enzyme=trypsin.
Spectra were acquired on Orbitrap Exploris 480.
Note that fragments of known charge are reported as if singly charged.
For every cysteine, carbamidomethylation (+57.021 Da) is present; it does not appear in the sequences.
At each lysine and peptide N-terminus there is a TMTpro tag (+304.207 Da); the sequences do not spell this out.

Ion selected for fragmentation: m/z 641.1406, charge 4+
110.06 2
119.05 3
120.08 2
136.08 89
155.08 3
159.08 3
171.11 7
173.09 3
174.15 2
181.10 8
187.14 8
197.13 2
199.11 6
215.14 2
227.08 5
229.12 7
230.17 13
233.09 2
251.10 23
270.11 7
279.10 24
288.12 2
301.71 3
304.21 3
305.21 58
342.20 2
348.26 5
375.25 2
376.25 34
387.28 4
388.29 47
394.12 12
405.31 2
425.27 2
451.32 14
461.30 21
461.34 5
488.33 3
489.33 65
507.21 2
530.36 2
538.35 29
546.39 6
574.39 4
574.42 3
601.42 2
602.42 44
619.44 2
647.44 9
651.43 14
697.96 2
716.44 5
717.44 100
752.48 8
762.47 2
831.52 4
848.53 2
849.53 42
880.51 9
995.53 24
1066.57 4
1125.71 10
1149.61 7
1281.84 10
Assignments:
451.32: y1
538.35: y2
651.43: y3
752.48: y4
849.53: y5
425.27: y5++
1281.84: y6
697.96: y7++
376.25: b1
489.33: b2
602.42: b3
717.44: b4
880.51: b5
995.53: b6
1066.57: b7
831.52: y5-H2O
1149.61: b8-H2O
348.26: a1
461.34: a2
574.42: a3
155.08: internal AT-H2O
171.11: internal PT-CO
173.09: internal AT
181.10: internal PT-H2O
187.14: internal TL-CO
197.13: internal TL-H2O
199.11: internal PT
215.14: internal TL
229.12: internal ID
251.10: internal DY-CO
270.11: internal DAT-H2O
279.10: internal DY
288.12: internal DAT
342.20: internal LID
394.12: internal DYD
507.21: internal IDYD
530.36: internal KP
546.39: internal LK
647.44: internal TLK
136.08: immonium Y
305.21: tag ion
Top candidate: ALIDYDATLKPTLSK
Match confidence: 0.99
Other possibilities: n/a
Modifications: only the fixed ones
Chemical formula: C99[13C]21H200N20[15N]6O33
Theoretical neutral mass: 2560.5298 Da
Mass error: +1.4 ppm
Cleavages seen: 14 of 14
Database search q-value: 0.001
Measured neutral mass: 2560.533 Da
Order taken from the database: none